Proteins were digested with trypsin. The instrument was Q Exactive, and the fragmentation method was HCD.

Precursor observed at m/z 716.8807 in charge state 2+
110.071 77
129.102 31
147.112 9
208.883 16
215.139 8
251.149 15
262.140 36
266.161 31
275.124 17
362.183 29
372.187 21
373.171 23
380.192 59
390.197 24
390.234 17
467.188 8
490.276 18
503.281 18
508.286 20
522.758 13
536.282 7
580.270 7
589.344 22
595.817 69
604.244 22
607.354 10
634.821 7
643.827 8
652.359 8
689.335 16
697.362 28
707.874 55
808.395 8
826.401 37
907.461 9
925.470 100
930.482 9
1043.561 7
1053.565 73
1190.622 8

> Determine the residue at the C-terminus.
Residue: lysine (K).

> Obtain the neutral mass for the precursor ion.
Taking the proton mass 1.00728 off the m/z and then multiplying by 2 gives 1431.747 Da.

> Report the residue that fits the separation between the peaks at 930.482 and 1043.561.
Delta = 113.079; match: leucine or isoleucine (L/I) (residue mass 113.084).

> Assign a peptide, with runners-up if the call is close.
ELHKVEGHIQDK (0.99)

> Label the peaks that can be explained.
y1: 147.112
y2: 262.140
y3: 390.197
y4: 503.281
y6: 697.362
y7: 826.401
y8: 925.470
y9: 1053.565
y10: 1190.622
y10(2+): 595.817
y11(2+): 652.359
b3: 380.192
b4: 508.286
b5: 607.354
b8: 930.482
b9: 1043.561
b11(2+): 643.827
y1-H2O: 129.102
y3-H2O: 372.187
y3-NH3: 373.171
y7-H2O: 808.395
y8-H2O: 907.461
b3-H2O: 362.183
b4-H2O: 490.276
b5-H2O: 589.344
b11-H2O(2+): 634.821
a2: 215.139
prec-H2O(2+): 707.874
internal LH: 251.149
internal HK: 266.161
Imm-H: 110.071

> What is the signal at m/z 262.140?
m/z 262.140: y2, the last 2 residues (DK), charge 1+.

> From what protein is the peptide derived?
Oxysterol-binding protein-related protein 2 (OSBPL2, Q9H1P3), residues 279 to 290.

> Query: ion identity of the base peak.
The peak at m/z 925.470 is assigned to y8, which represents the last 8 residues (VEGHIQDK), charge 1+.

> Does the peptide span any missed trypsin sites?
1 missed: after K4.